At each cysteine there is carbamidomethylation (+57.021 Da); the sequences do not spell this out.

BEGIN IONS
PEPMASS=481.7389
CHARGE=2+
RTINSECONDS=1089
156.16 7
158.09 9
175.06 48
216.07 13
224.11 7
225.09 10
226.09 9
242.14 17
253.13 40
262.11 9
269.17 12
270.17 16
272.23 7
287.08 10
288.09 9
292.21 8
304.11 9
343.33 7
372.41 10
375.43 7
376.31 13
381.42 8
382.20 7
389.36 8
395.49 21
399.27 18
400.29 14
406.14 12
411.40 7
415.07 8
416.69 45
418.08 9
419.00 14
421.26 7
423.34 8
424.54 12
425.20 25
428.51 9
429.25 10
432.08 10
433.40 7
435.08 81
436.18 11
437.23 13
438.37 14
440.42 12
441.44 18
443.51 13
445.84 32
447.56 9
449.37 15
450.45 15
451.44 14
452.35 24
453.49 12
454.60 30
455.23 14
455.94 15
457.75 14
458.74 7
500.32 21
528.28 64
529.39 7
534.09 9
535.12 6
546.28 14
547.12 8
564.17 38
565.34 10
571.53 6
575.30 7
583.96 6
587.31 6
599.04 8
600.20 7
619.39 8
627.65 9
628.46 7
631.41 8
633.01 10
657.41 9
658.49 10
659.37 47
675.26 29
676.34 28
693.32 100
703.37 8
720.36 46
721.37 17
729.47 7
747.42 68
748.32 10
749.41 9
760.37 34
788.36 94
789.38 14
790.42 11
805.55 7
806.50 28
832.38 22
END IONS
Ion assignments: 175.06 -> y1, 304.11 -> y2, 435.08 -> y3, 564.17 -> y4, 693.32 -> y5, 425.20 -> y6²⁺, 270.17 -> b2, 399.27 -> b3, 528.28 -> b4, 659.37 -> b5, 788.36 -> b6, 158.09 -> y1-NH3, 546.28 -> y4-H2O, 675.26 -> y5-H2O, 832.38 -> y6-NH3, 253.13 -> b2-NH3, 242.14 -> a2, 436.18 -> y3 iso1, 529.39 -> b4 iso1, 565.34 -> y4 iso1, 789.38 -> b6 iso1
Top hit: LREEMER
Confidence: 0.90
Other contenders: none
Chemical formula: C38H67N13O14S | Intensity explained: 41%

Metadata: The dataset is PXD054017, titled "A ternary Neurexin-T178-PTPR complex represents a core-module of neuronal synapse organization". Species in the dataset: Mus musculus and Rattus norvegicus. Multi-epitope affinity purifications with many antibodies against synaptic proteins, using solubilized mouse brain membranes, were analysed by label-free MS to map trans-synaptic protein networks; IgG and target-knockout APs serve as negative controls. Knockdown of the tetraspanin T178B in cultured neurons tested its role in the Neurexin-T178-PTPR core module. Recorded for this sample: material: brain membrane fraction; treatment: affinity purification with anti-NRX1-3; method: Orbitrap Elite, CID top10. The protease here was trypsin. Fragments were measured at unit resolution, so match them within 0.5 m/z.